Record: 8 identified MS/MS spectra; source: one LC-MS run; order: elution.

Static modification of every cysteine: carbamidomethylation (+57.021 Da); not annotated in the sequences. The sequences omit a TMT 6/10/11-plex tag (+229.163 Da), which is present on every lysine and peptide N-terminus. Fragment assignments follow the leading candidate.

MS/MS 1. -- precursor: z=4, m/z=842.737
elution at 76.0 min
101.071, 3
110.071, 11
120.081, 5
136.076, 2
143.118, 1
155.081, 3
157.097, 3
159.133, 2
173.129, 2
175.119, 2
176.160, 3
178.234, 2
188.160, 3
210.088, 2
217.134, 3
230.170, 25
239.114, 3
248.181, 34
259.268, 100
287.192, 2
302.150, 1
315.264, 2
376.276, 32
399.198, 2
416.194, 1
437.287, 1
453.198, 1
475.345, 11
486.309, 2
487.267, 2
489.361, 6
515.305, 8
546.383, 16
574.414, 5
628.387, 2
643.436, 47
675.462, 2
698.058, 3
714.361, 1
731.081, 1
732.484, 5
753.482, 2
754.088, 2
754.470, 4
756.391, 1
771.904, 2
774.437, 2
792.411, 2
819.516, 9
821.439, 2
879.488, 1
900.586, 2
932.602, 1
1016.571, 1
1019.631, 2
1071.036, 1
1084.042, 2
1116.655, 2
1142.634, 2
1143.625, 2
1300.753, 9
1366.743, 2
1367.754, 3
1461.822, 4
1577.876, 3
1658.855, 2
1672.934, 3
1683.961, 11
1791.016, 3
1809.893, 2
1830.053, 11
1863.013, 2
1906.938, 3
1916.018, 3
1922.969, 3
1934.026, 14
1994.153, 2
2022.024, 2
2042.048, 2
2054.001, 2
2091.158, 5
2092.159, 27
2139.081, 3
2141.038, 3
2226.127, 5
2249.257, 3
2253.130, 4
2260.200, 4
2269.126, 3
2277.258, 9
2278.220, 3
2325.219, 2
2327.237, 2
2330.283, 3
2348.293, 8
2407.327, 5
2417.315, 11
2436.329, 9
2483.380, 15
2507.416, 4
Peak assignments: 376.28 = y1 | 475.35 = y2 | 574.41 = y3 | 675.46 = y4 | 732.48 = y5 | 819.52 = y6 | 932.60 = y7 | 1019.63 = y8 | 287.19 = b1 | 515.31 = b3 | 628.39 = b4 | 1300.75 = b8 | 1830.05 = b11 | 2092.16 = b13 | 698.06 = b13^3 | 731.08 = b14^3 | 2436.33 = b17 | 879.49 = b19^3 | 120.08 = F immonium | 230.17 = cleaved tag
Best match: GIDLAEKDGKDFDVSASLSGTVVK
Match confidence: confident

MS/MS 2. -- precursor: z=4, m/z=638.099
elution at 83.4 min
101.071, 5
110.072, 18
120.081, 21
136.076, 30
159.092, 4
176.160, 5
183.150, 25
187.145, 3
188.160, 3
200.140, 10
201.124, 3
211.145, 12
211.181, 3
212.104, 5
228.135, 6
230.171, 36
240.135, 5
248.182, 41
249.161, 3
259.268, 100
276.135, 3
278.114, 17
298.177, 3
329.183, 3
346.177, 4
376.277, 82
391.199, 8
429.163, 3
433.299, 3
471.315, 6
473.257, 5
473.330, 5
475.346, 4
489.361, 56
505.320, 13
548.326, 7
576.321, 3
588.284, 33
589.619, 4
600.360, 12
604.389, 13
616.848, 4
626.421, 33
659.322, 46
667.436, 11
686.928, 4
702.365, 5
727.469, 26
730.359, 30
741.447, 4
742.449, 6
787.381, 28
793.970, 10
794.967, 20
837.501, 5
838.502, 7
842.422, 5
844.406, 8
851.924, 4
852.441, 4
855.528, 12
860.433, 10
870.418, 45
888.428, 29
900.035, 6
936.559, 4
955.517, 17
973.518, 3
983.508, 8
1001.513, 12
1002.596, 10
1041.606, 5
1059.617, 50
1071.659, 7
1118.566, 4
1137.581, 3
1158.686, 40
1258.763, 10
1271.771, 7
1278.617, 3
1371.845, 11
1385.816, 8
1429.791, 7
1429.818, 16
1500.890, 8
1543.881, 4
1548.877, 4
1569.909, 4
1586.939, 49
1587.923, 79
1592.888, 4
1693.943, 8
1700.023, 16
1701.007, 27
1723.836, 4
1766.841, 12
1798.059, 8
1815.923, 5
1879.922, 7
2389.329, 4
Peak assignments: 376.28 = y1 | 489.36 = y2 | 626.42 = y3 | 727.47 = y4 | 855.53 = y5 | 1002.60 = y6 | 1059.62 = y7 | 1158.69 = y8 | 1271.77 = y9 | 1385.82 = y10 | 1548.88 = y11 | 473.26 = b2 | 588.28 = b3 | 659.32 = b4 | 730.36 = b5 | 787.38 = b6 | 888.43 = b7 | 1001.51 = b8 | 1278.62 = b10 | 838.50 = y5-17 | 1041.61 = y7-18 | 870.42 = b7-18 | 983.51 = b8-18 | 702.37 = a5 | 860.43 = a7 | 973.52 = a8 | 200.14 = int(NI-28) | 228.14 = int(NI) | 276.14 = int(FQ) | 278.11 = int(YN) | 391.20 = int(LYN) | 101.07 = Q immonium | 110.07 = H immonium | 120.08 = F immonium | 136.08 = Y immonium | 230.17 = cleaved tag
Best match: QDDAAGTLYNIVGFQTHLK
Match confidence: confident

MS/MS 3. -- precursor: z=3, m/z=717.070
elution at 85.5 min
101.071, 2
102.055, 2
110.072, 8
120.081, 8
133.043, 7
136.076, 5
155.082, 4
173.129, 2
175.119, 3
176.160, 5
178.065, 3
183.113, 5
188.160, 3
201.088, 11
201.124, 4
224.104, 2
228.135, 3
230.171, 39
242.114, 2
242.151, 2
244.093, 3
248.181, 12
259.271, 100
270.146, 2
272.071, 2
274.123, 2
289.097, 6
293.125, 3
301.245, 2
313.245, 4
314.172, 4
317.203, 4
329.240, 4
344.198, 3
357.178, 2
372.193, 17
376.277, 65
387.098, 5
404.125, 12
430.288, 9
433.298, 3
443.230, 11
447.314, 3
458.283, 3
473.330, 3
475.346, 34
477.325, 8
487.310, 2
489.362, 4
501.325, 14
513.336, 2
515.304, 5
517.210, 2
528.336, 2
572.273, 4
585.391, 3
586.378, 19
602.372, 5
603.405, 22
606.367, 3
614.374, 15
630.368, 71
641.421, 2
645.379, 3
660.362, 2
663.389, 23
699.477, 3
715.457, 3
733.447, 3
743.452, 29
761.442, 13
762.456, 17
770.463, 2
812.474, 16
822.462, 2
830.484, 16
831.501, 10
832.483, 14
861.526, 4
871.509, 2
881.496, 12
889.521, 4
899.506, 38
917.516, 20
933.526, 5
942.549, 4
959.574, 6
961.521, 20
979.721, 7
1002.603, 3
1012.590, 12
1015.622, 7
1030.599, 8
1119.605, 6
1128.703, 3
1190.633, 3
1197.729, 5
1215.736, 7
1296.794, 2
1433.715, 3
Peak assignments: 376.28 = y1 | 475.35 = y2 | 603.41 = y3 | 959.57 = y6 | 1119.61 = y7 | 660.36 = y9^2 | 317.20 = b1 | 430.29 = b2 | 501.33 = b3 | 630.37 = b4 | 743.45 = b5 | 830.48 = b6 | 917.52 = b7 | 1030.60 = b8 | 1190.63 = b9 | 1433.72 = b11 | 585.39 = y3-18 | 586.38 = y3-17 | 942.55 = y6-17 | 812.47 = b6-18 | 899.51 = b7-18 | 1012.59 = b8-18 | 473.33 = a3 | 602.37 = a4 | 715.46 = a5 | 889.52 = a7 | 1002.60 = a8 | 173.13 = int(IS-28) | 183.11 = int(IS-18) | 201.09 = int(AE) | 201.12 = int(IS) | 228.14 = int(QV) | 242.15 = int(LQ) | 244.09 = int(QD) | 274.12 = int(LC) | 289.10 = int(CQ) | 314.17 = int(LAE) | 357.18 = int(QDL) | 404.13 = int(CQD) | 517.21 = int(LCQD) | 101.07 = Q immonium | 102.06 = E immonium | 133.04 = C(cam) immonium | 230.17 = cleaved tag
Best match: SLAEISSLCQDLQVK
Match confidence: confident

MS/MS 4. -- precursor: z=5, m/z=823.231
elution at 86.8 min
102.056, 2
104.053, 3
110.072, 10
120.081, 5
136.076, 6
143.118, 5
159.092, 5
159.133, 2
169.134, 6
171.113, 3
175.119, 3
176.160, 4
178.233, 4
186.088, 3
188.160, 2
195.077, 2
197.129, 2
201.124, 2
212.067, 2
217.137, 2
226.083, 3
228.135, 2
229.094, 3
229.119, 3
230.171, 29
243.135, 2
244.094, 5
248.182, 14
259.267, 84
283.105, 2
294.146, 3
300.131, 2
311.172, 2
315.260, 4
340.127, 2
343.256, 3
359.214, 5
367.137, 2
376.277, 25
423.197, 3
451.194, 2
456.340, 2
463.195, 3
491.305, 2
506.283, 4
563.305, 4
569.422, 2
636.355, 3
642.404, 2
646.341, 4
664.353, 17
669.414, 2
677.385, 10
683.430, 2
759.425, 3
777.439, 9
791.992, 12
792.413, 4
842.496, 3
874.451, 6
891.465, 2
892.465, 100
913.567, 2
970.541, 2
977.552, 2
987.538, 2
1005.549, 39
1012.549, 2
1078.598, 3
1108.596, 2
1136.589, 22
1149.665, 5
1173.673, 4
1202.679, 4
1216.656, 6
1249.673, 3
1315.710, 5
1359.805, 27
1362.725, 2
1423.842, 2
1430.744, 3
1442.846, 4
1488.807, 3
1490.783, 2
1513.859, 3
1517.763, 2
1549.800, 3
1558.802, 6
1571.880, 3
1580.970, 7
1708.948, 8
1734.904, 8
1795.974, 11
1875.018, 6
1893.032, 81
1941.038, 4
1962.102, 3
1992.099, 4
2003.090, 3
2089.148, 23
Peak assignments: 376.28 = y1 | 359.21 = b1 | 506.28 = b2 | 563.31 = b3 | 664.35 = b4 | 777.44 = b5 | 892.47 = b6 | 1005.55 = b7 | 1136.59 = b8 | 1249.67 = b9 | 646.34 = b4-18 | 759.43 = b5-18 | 874.45 = b6-18 | 987.54 = b7-18 | 636.36 = a4 | 977.55 = a7 | 1108.60 = a8 | 300.13 = int(NNA) | 311.17 = int(NPV) | 451.19 = int(PSHE) | 683.43 = int(PLKD) | 102.06 = E immonium | 104.05 = M immonium | 110.07 = H immonium | 120.08 = F immonium | 159.09 = W immonium | 230.17 = cleaved tag
Best match: EFGTLDIMINNAGLENPVPSHEMPLKDWEK
Match confidence: probable

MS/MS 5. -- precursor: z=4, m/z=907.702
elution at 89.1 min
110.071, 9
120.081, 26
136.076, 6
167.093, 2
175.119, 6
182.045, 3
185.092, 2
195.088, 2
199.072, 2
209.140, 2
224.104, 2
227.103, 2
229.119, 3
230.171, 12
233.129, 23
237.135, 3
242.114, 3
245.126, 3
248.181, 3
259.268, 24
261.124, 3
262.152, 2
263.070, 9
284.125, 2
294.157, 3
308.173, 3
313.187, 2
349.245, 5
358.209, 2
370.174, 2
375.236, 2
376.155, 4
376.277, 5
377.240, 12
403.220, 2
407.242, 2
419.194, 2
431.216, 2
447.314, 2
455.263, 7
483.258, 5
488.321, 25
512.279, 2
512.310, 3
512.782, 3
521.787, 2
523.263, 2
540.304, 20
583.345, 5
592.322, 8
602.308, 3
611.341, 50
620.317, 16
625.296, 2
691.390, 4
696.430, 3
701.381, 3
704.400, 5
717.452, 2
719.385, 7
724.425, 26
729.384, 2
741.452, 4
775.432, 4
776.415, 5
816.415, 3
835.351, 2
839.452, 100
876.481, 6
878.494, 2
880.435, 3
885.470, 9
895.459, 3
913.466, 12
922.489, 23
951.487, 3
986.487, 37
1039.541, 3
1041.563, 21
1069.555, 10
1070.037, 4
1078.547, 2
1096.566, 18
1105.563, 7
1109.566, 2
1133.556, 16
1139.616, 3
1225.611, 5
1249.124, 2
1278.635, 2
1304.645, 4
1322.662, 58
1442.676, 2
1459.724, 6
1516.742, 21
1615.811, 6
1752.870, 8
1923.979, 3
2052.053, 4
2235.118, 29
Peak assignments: 175.12 = y1 | 262.15 = y2 | 375.24 = y3 | 488.32 = y4 | 704.40 = y6 | 775.43 = y7 | 876.48 = y8 | 1039.54 = y9 | 1096.57 = y10 | 1225.61 = y11 | 1322.66 = y12 | 1459.72 = y13 | 1516.74 = y14 | 1615.81 = y15 | 1752.87 = y16 | 2235.12 = y22 | 377.24 = b1 | 540.30 = b2 | 611.34 = b3 | 724.43 = b4 | 839.45 = b5 | 986.49 = b6 | 1133.56 = b7 | 245.13 = y2-17 | 358.21 = y3-17 | 1078.55 = y10-18 | 1304.65 = y12-18 | 922.49 = b6-64 | 1069.56 = b7-64 | 349.25 = a1 | 512.31 = a2 | 583.35 = a3 | 696.43 = a4 | 1105.56 = a7 | 167.09 = int(GH-28) | 185.09 = int(PS) | 195.09 = int(GH) | 209.14 = int(HV-28) | 224.10 = int(PSG-18) | 227.10 = int(PE) | 229.12 = int(LD) | 233.13 = int(PY-28) | 237.14 = int(HV) | 242.11 = int(PSG) | 261.12 = int(PY) | 263.07 = int(DM[+15.9949]) | 284.13 = int(PEG) | 294.16 = int(HVG) | 308.17 = int(GLH) | 370.17 = int(PSGAG) | 376.16 = int(LDM[+15.9949]) | 407.24 = int(GLHV) | 431.22 = int(HVGH) | 483.26 = int(PSGAGL) | 110.07 = H immonium | 120.08 = F immonium | 136.08 = Y immonium | 230.17 = cleaved tag
Best match: FYALDM[+15.9949]FPYPSGAGLHVGHPEGYTATDILSR
Match confidence: confident

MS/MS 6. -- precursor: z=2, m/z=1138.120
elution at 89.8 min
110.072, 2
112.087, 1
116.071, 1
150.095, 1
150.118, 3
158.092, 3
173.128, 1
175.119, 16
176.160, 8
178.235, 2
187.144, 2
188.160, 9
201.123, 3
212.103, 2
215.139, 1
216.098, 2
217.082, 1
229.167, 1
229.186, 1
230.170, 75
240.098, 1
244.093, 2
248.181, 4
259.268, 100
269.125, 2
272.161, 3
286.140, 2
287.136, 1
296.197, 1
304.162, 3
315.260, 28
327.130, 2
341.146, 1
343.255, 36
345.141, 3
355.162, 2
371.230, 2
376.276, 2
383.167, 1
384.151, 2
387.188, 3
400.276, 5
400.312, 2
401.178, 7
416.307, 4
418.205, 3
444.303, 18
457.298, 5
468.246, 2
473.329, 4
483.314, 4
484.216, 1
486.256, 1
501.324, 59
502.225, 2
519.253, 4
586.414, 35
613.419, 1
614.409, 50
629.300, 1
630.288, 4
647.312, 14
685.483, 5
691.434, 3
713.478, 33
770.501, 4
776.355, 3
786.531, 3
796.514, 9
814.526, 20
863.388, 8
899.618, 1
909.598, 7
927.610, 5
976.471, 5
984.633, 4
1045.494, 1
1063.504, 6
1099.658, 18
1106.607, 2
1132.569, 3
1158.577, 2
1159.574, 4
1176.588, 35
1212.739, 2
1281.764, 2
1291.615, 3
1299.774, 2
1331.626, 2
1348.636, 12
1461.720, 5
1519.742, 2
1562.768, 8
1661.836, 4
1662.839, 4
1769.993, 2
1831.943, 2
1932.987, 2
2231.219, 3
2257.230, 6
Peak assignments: 175.12 = y1 | 304.16 = y2 | 418.21 = y3 | 519.25 = y4 | 647.31 = y5 | 776.36 = y6 | 863.39 = y7 | 976.47 = y8 | 1063.50 = y9 | 1176.59 = y10 | 1291.62 = y11 | 1348.64 = y12 | 1461.72 = y13 | 1562.77 = y14 | 1661.84 = y15 | 1831.94 = y17 | 1932.99 = y18 | 343.26 = b1 | 444.30 = b2 | 501.32 = b3 | 614.41 = b4 | 713.48 = b5 | 814.53 = b6 | 927.61 = b7 | 984.63 = b8 | 1099.66 = b9 | 1212.74 = b10 | 1299.77 = b11 | 158.09 = y1-17 | 287.14 = y2-17 | 401.18 = y3-17 | 502.23 = y4-17 | 629.30 = y5-18 | 630.29 = y5-17 | 1045.49 = y9-18 | 1158.58 = y10-18 | 483.31 = b3-18 | 796.51 = b6-18 | 909.60 = b7-18 | 1281.76 = b11-18 | 315.26 = a1 | 416.31 = a2 | 473.33 = a3 | 586.41 = a4 | 685.48 = a5 | 786.53 = a6 | 899.62 = a7 | 173.13 = int(VT-28) | 187.14 = int(TL-28) | 201.12 = int(VT) | 215.14 = int(TL) | 216.10 = int(TN) | 217.08 = int(SE) | 244.09 = int(NE) | 272.16 = int(TGI) | 286.14 = int(LGD) | 327.13 = int(SEQ-18) | 345.14 = int(SEQ) | 371.23 = int(TGIV) | 387.19 = int(TLGD) | 112.09 = R-17 immonium | 230.17 = cleaved tag | 1662.84 = y15 isotope
Best match: LTGIVTLGDLSLSEQTNER
Match confidence: confident

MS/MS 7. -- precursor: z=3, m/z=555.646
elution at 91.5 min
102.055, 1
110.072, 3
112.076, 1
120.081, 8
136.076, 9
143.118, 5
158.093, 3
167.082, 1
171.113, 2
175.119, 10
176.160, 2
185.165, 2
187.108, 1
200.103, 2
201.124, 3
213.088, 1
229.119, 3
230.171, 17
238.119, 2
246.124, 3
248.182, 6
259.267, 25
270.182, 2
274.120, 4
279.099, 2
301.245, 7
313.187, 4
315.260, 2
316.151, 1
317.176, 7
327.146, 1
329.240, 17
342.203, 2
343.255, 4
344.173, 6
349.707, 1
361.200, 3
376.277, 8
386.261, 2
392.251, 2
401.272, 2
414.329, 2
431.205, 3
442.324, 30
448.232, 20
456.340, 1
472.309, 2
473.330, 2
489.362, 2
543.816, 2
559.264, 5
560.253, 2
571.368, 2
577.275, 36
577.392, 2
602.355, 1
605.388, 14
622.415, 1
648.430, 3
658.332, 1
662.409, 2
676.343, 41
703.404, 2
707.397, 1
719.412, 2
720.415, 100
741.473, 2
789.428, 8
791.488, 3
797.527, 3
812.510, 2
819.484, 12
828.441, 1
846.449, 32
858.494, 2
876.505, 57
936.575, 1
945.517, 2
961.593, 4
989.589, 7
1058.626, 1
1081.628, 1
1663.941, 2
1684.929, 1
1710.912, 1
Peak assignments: 175.12 = y1 | 361.20 = y2 | 448.23 = y3 | 577.28 = y4 | 676.34 = y5 | 789.43 = y6 | 846.45 = y7 | 945.52 = y8 | 329.24 = b1 | 442.32 = b2 | 605.39 = b3 | 720.42 = b4 | 819.48 = b5 | 876.51 = b6 | 989.59 = b7 | 158.09 = y1-17 | 344.17 = y2-17 | 431.21 = y3-17 | 559.26 = y4-18 | 560.25 = y4-17 | 658.33 = y5-18 | 828.44 = y7-18 | 858.49 = b6-18 | 301.25 = a1 | 414.33 = a2 | 577.39 = a3 | 791.49 = a5 | 961.59 = a7 | 143.12 = int(GL-28) | 171.11 = int(GL) | 201.12 = int(VE-28) | 229.12 = int(VE) | 246.12 = int(SW-28) | 270.18 = int(VGL) | 274.12 = int(SW) | 279.10 = int(YD) | 316.15 = int(VES) | 342.20 = int(LVE) | 102.06 = E immonium | 136.08 = Y immonium | 230.17 = cleaved tag
Best match: VLYDVGLVESWR
Match confidence: confident

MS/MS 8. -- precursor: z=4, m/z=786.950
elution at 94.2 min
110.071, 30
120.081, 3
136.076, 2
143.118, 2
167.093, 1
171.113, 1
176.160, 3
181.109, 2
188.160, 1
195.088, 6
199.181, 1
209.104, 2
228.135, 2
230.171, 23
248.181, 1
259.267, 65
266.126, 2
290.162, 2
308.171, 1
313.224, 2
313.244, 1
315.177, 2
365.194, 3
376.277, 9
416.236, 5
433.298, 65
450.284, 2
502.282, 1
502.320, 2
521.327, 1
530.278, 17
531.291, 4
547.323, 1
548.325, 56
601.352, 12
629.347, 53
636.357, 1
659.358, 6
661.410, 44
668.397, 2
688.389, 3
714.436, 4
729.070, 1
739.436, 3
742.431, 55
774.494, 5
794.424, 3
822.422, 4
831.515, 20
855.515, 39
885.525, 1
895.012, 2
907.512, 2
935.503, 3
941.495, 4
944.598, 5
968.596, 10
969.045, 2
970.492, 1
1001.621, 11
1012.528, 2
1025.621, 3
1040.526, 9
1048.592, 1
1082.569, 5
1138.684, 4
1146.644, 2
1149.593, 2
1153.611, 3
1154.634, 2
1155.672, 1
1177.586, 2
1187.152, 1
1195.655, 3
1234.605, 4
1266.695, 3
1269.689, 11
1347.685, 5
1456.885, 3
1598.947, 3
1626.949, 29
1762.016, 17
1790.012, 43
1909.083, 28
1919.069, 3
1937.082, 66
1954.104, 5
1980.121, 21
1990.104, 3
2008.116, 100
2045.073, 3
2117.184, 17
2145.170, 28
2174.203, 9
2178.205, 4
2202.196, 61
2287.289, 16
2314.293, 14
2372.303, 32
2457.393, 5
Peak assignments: 376.28 = y1 | 433.30 = y2 | 416.24 = b2 | 530.28 = b3 | 629.35 = b4 | 742.43 = b5 | 855.52 = b6 | 968.60 = b7 | 1025.62 = b8 | 1269.69 = b10 | 1626.95 = b11 | 1790.01 = b12 | 1937.08 = b13 | 969.05 = b13^2 | 2008.12 = b14 | 2145.17 = b15 | 2202.20 = b16 | 2372.30 = b18 | 1919.07 = b13-18 | 1990.10 = b14-18 | 502.28 = a3 | 601.35 = a4 | 714.44 = a5 | 1598.95 = a11 | 1762.02 = a12 | 1909.08 = a13 | 1980.12 = a14 | 2117.18 = a15 | 2174.20 = a16 | 143.12 = int(LG-28) | 167.09 = int(HG-28) | 171.11 = int(LG) | 181.11 = int(AH-28) | 195.09 = int(HG) | 209.10 = int(AH) | 228.14 = int(LN) | 266.13 = int(AHG) | 308.17 = int(HGL) | 365.19 = int(HGLG) | 521.33 = int(KY) | 636.36 = int(DKY) | 659.36 = int(GEDK) | 668.40 = int(KYF) | 739.44 = int(KYFA) | 110.07 = H immonium | 120.08 = F immonium | 136.08 = Y immonium | 230.17 = cleaved tag
Best match: GENVILLGEDKYFAHGLGILNGK
Match confidence: probable

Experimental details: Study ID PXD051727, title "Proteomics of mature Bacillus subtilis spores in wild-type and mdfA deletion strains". The sample was prepared from Bacillus subtilis PY79. The sample: strain: PY79; material: mature spores; extract: high pH reversed-phase peptide fraction; fraction: 5. enzyme=trypsin. Tandem mass spectra were obtained on Orbitrap Fusion.